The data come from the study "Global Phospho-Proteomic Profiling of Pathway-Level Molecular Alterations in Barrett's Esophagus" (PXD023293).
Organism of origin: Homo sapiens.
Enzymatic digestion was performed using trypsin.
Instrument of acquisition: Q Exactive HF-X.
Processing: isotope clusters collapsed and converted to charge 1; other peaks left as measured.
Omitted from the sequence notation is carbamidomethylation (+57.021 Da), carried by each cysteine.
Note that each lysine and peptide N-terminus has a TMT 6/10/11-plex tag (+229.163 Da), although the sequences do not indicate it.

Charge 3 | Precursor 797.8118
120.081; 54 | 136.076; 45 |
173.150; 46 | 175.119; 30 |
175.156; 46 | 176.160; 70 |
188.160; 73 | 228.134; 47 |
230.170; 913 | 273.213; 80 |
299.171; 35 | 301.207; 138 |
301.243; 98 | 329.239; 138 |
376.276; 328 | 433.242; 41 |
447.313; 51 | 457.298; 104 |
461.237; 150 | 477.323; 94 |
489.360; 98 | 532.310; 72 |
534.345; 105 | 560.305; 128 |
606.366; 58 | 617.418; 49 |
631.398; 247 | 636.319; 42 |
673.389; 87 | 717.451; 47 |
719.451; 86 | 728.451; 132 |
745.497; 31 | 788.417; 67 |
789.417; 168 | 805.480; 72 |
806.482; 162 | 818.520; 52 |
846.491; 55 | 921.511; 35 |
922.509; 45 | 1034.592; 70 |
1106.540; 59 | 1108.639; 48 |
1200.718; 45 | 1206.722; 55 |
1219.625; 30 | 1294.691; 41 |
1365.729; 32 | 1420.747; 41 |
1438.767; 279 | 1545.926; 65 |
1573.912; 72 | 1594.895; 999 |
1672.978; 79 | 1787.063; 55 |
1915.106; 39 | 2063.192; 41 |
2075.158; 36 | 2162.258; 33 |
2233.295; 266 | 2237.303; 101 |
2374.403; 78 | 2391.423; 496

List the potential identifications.
VQFLEQQNKVLETK (prob. 99%)

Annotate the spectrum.
120.08 → F immonium
230.17 → intact tag
301.24 → a1
329.24 → b1
376.28 → y1
457.30 → b2
477.32 → y2
606.37 → y3
717.45 → b4
719.45 → y4
818.52 → y5
846.49 → b5
1545.93 → y9
1573.91 → b9
1672.98 → b10
1915.11 → b12
2063.19 → y13
2391.42 → p